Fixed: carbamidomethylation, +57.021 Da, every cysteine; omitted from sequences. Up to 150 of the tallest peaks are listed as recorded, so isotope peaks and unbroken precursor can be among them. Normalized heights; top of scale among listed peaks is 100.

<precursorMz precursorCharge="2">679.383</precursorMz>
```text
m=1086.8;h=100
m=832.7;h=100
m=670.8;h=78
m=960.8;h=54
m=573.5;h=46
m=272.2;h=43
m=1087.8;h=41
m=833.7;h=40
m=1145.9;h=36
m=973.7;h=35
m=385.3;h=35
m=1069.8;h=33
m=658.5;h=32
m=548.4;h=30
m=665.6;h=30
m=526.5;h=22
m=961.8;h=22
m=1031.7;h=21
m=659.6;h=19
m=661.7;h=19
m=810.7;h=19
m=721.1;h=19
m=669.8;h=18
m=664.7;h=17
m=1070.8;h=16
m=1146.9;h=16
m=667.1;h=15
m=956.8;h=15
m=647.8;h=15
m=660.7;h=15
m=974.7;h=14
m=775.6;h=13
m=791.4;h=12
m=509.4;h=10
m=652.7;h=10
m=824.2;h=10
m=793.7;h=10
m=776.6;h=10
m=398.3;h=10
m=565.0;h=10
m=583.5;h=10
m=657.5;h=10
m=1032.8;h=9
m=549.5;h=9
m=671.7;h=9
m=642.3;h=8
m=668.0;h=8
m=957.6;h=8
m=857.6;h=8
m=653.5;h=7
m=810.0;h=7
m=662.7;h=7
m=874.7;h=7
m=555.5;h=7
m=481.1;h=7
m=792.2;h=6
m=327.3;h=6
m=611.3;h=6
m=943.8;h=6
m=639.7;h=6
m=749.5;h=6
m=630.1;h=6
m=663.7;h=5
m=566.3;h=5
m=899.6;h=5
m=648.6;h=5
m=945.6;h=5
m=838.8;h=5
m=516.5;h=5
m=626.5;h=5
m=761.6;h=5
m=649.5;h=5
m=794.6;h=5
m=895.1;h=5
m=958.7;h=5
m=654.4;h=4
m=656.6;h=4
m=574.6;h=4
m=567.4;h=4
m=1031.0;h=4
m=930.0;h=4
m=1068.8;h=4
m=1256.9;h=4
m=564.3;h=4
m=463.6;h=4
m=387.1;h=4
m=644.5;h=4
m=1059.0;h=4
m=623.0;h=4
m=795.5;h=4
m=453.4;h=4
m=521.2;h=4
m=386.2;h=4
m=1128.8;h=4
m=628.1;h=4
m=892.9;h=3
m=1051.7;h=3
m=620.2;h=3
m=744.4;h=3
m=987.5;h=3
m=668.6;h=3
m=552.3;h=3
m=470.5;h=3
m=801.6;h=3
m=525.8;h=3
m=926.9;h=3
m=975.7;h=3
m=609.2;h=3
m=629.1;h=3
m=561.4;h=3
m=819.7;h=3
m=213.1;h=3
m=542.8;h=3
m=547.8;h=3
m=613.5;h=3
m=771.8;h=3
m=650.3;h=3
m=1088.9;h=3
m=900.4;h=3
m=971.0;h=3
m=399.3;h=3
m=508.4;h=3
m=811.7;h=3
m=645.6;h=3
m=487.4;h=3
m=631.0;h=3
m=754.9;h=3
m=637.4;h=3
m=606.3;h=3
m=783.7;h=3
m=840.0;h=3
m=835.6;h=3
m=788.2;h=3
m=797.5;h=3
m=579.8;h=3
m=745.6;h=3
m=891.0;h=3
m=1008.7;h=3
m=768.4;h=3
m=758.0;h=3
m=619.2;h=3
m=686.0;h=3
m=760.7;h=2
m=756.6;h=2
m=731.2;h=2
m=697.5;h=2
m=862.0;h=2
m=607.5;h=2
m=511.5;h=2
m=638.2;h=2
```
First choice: LVNAQGVQYLPR [0.99]
Mods: none | Formula: C61H100N18O17 | Explained intensity: 58% | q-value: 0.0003 | Measured neutral mass: 1356.751 Da
Fragment annotation: 1086.8 [b10+], 832.7 [y7+], 670.8 [precursor-H2O++], 960.8 [y8+], 573.5 [y10++], 272.2 [y2+], 1087.8 [b10+ 13C], 833.7 [y7+ 13C], 1145.9 [y10+], 973.7 [b9+], 385.3 [y3+], 658.5 [y5-H2O+], 548.4 [y4+], 665.6 [b7-NH3+], 526.5 [b5+], 961.8 [y8+ 13C], 1031.7 [y9+], 810.7 [b8+], 1146.9 [y10+ 13C], 974.7 [b9+ 13C], 775.6 [y6+], 509.4 [b5-NH3+], 793.7 [b8-NH3+], 398.3 [b4+], 583.5 [b6+], 1032.8 [y9+ 13C], 549.5 [y4+ 13C], 327.3 [b3+], 794.6 [b8-NH3+ 13C], 1068.8 [b10-H2O+], 386.2 [y3+ 13C], 399.3 [b4+ 13C], 508.4 [b5-H2O+], 811.7 [b8+ 13C]

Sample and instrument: The sample was sourced from Selaginella moellendorffii. Recorded for this sample: run type: fraction series; material: green tissue; extract: native protein extract, size exclusion chromatography; fraction: SEC fraction 30. Proteolysis: trypsin. Data were collected on Orbitrap Fusion Lumos. Fragment masses are of low resolution, good to about 0.5 m/z.